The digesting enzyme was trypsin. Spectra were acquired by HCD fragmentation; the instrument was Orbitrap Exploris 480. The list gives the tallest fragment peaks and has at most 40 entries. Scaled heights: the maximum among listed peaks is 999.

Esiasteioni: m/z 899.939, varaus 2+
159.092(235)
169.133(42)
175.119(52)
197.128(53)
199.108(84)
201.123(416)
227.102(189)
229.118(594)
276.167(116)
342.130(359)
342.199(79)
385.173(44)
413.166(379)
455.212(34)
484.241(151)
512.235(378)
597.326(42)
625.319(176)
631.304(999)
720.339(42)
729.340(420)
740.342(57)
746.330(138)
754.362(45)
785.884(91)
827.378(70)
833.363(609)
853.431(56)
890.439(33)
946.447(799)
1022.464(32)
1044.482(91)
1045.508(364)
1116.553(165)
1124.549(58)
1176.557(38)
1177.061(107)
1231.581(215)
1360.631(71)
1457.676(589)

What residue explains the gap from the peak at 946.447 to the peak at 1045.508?
The spacing comes out at 99.061. That corresponds to valine (V), residue mass 99.068.

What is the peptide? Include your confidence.
DILPEDAVISDPEETR
Match confidence: secure

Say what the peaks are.
175.119: y1, 276.167: y2, 631.304: y5, 746.330: y6, 833.363: y7, 946.447: y8, 1045.508: y9, 1116.553: y10, 1231.581: y11, 1360.631: y12, 1457.676: y13, 729.340: y13^2+, 785.884: y14^2+, 229.118: b2, 342.199: b3, 754.362: b7, 853.431: b8, 720.339: y13-18^2+, 201.123: a2, 199.108: PE-28 internal, 227.102: PE internal, 342.130: PED internal, 413.166: PEDA internal, 455.212: LPED internal, 512.235: PEDAV internal, 625.319: PEDAVI internal

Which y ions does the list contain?
y1, y2, y5, y6, y7, y8, y9, y10, y11, y12, y13 and y14.

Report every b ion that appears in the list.
b2, b3, b7 and b8.

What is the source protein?
FAD linked oxidase domain protein (Pden_4399, A1BAB9), residues 26 to 41.

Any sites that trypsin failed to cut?
The peptide contains none.